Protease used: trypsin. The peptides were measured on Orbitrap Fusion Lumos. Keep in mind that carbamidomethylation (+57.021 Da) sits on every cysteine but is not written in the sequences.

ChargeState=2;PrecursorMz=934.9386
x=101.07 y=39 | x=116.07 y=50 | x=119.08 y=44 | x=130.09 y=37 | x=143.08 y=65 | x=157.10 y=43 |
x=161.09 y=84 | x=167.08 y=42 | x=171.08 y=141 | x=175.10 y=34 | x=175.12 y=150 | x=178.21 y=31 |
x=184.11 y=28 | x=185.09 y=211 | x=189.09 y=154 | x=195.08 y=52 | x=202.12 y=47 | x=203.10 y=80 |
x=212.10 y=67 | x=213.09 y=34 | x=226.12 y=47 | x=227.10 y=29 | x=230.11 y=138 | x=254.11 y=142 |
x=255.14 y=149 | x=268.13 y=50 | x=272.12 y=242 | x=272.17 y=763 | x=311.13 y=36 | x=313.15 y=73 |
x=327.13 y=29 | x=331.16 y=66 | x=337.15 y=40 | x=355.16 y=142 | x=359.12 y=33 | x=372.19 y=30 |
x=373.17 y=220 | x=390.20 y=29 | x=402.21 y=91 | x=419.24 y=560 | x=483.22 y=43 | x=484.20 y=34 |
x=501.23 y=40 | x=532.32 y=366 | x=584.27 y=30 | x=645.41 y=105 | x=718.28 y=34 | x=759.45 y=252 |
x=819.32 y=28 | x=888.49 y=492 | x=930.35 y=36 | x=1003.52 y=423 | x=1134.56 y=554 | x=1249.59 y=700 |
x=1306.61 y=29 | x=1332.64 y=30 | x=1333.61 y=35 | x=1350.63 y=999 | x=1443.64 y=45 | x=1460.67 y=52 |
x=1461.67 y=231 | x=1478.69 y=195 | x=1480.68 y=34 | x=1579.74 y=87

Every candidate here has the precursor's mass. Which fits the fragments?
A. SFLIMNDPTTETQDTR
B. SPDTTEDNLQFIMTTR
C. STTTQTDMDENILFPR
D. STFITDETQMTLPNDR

C
Looking at matched b and y ions, we get 4 for A, 2 for B, 14 for C and 3 for D.

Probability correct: 99%
Annotation: 175.12 [y1], 272.17 [y2], 419.24 [y3], 532.32 [y4], 645.41 [y5], 759.45 [y6], 888.49 [y7], 1003.52 [y8], 1134.56 [y9], 1249.59 [y10], 1350.63 [y11], 1478.69 [y12], 1579.74 [y13], 189.09 [b2], 255.14 [y2-NH3], 402.21 [y3-NH3], 1333.61 [y11-NH3], 1460.67 [y12-H2O], 1461.67 [y12-NH3], 171.08 [b2-H2O], 272.12 [b3-H2O], 373.17 [b4-H2O], 501.23 [b5-H2O], 161.09 [a2], 185.09 [internal TT-H2O], 202.12 [internal TQ-CO], 203.10 [internal TT], 212.10 [internal TQ-H2O], 230.11 [internal TQ], 313.15 [internal TTQ-H2O], 331.16 [internal TTQ], 359.12 [internal DEN], 101.07 [imm. Q]